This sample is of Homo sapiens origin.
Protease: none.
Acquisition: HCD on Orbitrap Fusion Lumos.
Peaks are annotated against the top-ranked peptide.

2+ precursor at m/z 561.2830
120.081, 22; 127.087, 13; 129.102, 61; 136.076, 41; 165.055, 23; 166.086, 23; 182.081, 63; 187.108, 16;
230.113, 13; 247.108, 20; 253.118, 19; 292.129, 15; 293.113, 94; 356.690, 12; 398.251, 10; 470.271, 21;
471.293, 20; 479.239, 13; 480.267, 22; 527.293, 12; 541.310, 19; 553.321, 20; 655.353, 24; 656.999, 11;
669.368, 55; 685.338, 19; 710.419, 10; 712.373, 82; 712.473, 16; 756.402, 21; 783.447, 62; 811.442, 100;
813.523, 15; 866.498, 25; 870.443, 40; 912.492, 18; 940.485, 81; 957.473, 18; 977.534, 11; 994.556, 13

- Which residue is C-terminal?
  Tyrosine (Y)

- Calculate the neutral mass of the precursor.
  First m/z − 1.00728, then × 2: 1120.551 Da.

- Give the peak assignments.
  182.081 y1 +Y
398.251 b3 +RIQ
527.293 b4 +E
655.353 b5 +Q
712.373 b6 +G
356.690 b6^2+
811.442 b7 +V
940.485 b8 +E
293.113 y2-18
783.447 a7
912.492 a8
136.076 imm. Y

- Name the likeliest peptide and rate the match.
  RIQEQGVEY (firm, 99%)
Apparently also in the isolation window: KQTKLLTQY/2 at m/z 561.83, with b6 712.473, b7 813.523, y7 866.498, y8 994.556